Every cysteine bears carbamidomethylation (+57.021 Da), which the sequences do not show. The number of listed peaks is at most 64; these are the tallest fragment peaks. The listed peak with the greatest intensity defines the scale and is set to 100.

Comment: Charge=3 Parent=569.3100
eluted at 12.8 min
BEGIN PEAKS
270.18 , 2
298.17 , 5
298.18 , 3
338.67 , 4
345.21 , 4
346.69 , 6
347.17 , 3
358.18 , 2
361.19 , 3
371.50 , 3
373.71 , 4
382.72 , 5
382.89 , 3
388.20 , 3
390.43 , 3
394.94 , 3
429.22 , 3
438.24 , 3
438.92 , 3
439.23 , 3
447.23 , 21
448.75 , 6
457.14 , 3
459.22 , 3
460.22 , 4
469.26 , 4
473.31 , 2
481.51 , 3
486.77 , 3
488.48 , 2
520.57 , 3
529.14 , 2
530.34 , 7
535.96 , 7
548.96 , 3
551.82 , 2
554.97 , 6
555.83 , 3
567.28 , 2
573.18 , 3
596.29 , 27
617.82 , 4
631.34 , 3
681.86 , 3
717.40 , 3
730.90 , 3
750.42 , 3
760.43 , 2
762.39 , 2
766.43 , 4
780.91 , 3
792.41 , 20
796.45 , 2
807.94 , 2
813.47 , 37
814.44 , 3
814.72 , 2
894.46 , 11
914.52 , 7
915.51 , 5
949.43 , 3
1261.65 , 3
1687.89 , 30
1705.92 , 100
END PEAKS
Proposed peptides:
1. TSGGRHPVTPWGKPTK | 99%
Elemental formula: C76H120N24O21 | Theoretical neutral mass: 1704.9060 Da | Mass error: +1.3 ppm | Explained intensity: 57% | Cleavages seen: 8 of 15 | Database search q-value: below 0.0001 | Protein: Large ribosomal subunit protein uL2 (rplB, Q57CR1) | Taxon: Brucella abortus | Observed mass: 1704.908 Da
Ions assigned:
BEGIN PEAKS
270.18 , 2 (unassigned)
298.17 , 5 (unassigned)
298.18 , 3 (unassigned)
338.67 , 4 (unassigned)
345.21 , 4 (y3)
346.69 , 6 (unassigned)
347.17 , 3 (b7++)
358.18 , 2 (internal SGGR)
361.19 , 3 (unassigned)
371.50 , 3 (unassigned)
373.71 , 4 (unassigned)
382.72 , 5 (unassigned)
382.89 , 3 (unassigned)
388.20 , 3 (b8-NH3++)
390.43 , 3 (unassigned)
394.94 , 3 (unassigned)
429.22 , 3 (unassigned)
438.24 , 3 (unassigned)
438.92 , 3 (unassigned)
439.23 , 3 (unassigned)
447.23 , 21 (b9++)
448.75 , 6 (y8-H2O++)
457.14 , 3 (unassigned)
459.22 , 3 (unassigned)
460.22 , 4 (unassigned)
469.26 , 4 (internal PWGK)
473.31 , 2 (y4)
481.51 , 3 (unassigned)
486.77 , 3 (unassigned)
488.48 , 2 (unassigned)
520.57 , 3 (unassigned)
529.14 , 2 (unassigned)
530.34 , 7 (y5)
535.96 , 7 (unassigned)
548.96 , 3 (unassigned)
551.82 , 2 (unassigned)
554.97 , 6 (unassigned)
555.83 , 3 (y10++)
567.28 , 2 (unassigned)
573.18 , 3 (unassigned)
596.29 , 27 (b6)
617.82 , 4 (unassigned)
631.34 , 3 (unassigned)
681.86 , 3 (unassigned)
717.40 , 3 (unassigned)
730.90 , 3 (y13++)
750.42 , 3 (y14-H2O++)
760.43 , 2 (unassigned)
762.39 , 2 (unassigned)
766.43 , 4 (unassigned)
780.91 , 3 (unassigned)
792.41 , 20 (b8)
796.45 , 2 (unassigned)
807.94 , 2 (unassigned)
813.47 , 37 (y7)
814.44 , 3 (unassigned)
814.72 , 2 (unassigned)
894.46 , 11 (unassigned)
914.52 , 7 (y8)
915.51 , 5 (unassigned)
949.43 , 3 (unassigned)
1261.65 , 3 (unassigned)
1687.89 , 30 (unassigned)
1705.92 , 100 (precursor)
END PEAKS

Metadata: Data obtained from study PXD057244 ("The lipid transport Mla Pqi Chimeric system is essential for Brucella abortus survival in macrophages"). Source organism: Brucella abortus. Sample details: material: cell lysate; extract: Strep-tag affinity pull-down of MpcA (MagStrep XT beads). Protein cleavage by trypsin. Mass spectrometer: timsTOF Pro.